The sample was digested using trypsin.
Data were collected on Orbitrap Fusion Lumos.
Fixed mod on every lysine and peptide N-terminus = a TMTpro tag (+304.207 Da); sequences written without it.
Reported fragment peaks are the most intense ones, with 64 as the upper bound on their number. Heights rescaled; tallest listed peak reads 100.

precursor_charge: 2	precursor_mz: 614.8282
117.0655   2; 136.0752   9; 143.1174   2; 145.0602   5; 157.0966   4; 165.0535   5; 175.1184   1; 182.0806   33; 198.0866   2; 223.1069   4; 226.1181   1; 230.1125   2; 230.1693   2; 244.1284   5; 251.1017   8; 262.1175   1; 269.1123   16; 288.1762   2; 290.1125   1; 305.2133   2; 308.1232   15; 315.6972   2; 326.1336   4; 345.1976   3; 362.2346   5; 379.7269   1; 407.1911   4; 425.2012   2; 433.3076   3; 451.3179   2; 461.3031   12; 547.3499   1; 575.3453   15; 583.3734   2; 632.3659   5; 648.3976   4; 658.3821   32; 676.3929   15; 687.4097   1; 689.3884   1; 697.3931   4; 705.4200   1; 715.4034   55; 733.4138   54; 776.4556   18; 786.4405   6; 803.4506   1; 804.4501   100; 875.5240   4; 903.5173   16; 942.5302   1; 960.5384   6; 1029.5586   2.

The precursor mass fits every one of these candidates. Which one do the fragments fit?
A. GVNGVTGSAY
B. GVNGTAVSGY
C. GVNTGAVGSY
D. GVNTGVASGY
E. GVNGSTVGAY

Option C. Matched b and y ions: 5 for A, 10 for B, 12 for C, 8 for D and 5 for E.

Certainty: secure, 99%
Labelled peaks: {"internal GS-CO": 117.0655, "imm Y": 136.0752, "internal GS": 145.0602, "internal VG": 157.0966, "y1": 182.0806, "internal VGS-H2O": 226.1181, "internal TGA": 230.1125, "internal VGS": 244.1284, "y2-H2O": 251.1017, "y2": 269.1123, "intact tag": 305.2133, "y3-H2O": 308.1232, "y3": 326.1336, "b1": 362.2346, "y4-H2O": 407.1911, "y4": 425.2012, "a2": 433.3076, "b2": 461.3031, "a3": 547.3499, "b3": 575.3453, "a4": 648.3976, "b4-H2O": 658.3821, "b4": 676.3929, "a5": 705.4200, "b5-H2O": 715.4034, "b5": 733.4138, "a6": 776.4556, "b6-H2O": 786.4405, "b6": 804.4501, "a7": 875.5240, "b7": 903.5173, "b8-H2O": 942.5302, "b8": 960.5384, "b9-H2O": 1029.5586}